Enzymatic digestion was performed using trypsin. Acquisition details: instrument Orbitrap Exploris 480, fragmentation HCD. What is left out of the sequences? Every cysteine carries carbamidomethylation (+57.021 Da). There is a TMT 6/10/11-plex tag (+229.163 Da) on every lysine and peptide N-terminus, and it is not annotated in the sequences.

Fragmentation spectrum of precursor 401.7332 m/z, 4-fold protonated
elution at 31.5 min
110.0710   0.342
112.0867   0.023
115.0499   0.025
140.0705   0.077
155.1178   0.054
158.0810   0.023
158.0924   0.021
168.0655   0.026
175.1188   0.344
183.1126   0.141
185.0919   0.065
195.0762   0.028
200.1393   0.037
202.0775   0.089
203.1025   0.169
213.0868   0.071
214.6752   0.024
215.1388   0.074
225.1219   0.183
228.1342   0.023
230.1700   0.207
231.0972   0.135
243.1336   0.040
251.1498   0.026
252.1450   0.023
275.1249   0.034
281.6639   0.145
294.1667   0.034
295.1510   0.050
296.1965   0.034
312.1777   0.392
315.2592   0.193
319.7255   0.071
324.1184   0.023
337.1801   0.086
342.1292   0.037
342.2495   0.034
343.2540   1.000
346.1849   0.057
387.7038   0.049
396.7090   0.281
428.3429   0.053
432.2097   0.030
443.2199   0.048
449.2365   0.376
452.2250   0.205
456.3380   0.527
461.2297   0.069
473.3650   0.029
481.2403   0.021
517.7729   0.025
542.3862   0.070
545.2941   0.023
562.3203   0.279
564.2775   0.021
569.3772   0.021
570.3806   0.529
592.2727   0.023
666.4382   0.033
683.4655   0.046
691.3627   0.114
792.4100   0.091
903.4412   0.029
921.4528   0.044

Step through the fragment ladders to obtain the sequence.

The neutral mass calculated from the precursor m/z 401.7332 and charge 4+ is 1602.904 Da.

y series, C-terminal residue first, counted from water plus a proton (19.018):
y1 175.1188: +156.1010 = R
y2 312.1777: +137.0589 = H
y3 449.2365: +137.0588 = H
y4 562.3203: +113.0838 = L/I
y5 691.3627: +129.0424 = E
y6 792.4100: +101.0473 = T
y7 921.4528: +129.0428 = E
From the last y ion up to MH+: 682.46 = an open gap

b series, read from the N-terminus, beginning at a proton (1.007):
b1 343.2540: +342.2467 = L/I with the terminal +229.16
b2 456.3380: +113.0840 = L/I
b3 570.3806: +114.0426 = N
b4 683.4655: +113.0849 = L/I

It matches LLNLETELHHR, which is 1602.904 Da by calculation. Telling L from I takes more than these masses.

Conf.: 99%
Fragment annotation:
110.0710  immonium H
112.0867  immonium R-NH3
158.0924  y1-NH3
175.1188  y1
200.1393  int(LN-CO)
203.1025  int(ET-CO)
213.0868  int(ET-H2O)
215.1388  int(LE-CO)
225.1219  y3++
228.1342  int(LN)
230.1700  cleaved tag
231.0972  int(ET)
243.1336  int(LE)
251.1498  int(LH)
275.1249  int(HH)
281.6639  y4++
294.1667  y2-H2O
295.1510  y2-NH3
312.1777  y2
315.2592  a1
337.1801  y5-H2O++
343.2540  b1
346.1849  y5++
387.7038  y6-H2O++
396.7090  y6++
428.3429  a2
432.2097  y3-NH3
449.2365  y3
452.2250  y7-H2O++
456.3380  b2
461.2297  y7++
481.2403  int(TELH)
517.7729  y8++
542.3862  a3
545.2941  y4-NH3
562.3203  y4
570.3806  b3
666.4382  b4-NH3
683.4655  b4
691.3627  y5
792.4100  y6
903.4412  y7-H2O
921.4528  y7